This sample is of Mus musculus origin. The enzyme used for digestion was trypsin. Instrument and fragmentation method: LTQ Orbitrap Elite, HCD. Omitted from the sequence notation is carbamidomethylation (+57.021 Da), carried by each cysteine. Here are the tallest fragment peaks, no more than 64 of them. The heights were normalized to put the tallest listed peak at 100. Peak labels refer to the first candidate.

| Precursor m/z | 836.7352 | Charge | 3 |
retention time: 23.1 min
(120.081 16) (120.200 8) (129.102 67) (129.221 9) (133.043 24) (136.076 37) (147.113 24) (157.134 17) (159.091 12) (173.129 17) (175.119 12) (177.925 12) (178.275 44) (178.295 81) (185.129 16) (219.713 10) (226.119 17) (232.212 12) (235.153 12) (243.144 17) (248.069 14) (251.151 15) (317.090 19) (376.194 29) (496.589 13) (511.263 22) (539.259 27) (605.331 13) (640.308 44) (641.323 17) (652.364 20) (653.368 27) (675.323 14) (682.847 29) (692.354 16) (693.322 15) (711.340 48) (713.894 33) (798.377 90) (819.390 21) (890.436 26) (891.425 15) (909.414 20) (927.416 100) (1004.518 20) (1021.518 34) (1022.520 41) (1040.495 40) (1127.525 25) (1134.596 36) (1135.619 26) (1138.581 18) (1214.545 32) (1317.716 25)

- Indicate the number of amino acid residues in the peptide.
  22 residues long.

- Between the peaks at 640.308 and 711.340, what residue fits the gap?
  The gap comes to 71.032. The residue that fits is alanine (A), residue mass 71.037.

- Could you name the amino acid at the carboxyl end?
  Arginine, i.e. R.

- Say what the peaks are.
  175.119 -> y1; 376.194 -> y3; 539.259 -> y4; 640.308 -> y5; 711.340 -> y6; 798.377 -> y7; 927.416 -> y8; 1040.495 -> y9; 1127.525 -> y10; 1214.545 -> y11; 185.129 -> b2; 605.331 -> b5; 692.354 -> b6; 1021.518 -> b9; 511.263 -> b9++; 1134.596 -> b10; 693.322 -> y6-H2O; 909.414 -> y8-H2O; 675.323 -> b6-NH3; 890.436 -> b8-H2O; 891.425 -> b8-NH3; 157.134 -> a2; 248.069 -> CS internal; 133.043 -> immonium C(cam); 136.076 -> immonium Y; 1022.520 -> b9 isotope

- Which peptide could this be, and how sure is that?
  AIEKYSESLLCSSLESATYSNR
Reliability: 0.99

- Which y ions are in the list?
  y1, y3, y4, y5, y6, y7, y8, y9, y10 and y11.

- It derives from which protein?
  Mitochondrial import receptor subunit TOM34 (Tomm34, Q9CYG7), residues 212 to 233.

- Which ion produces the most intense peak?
  What appears at m/z 927.416 is y8, namely the last 8 residues (ESATYSNR), charge 1+.

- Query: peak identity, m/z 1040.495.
  You are looking at y9 at m/z 1040.495, which corresponds to the last 9 residues (LESATYSNR), charge 1+.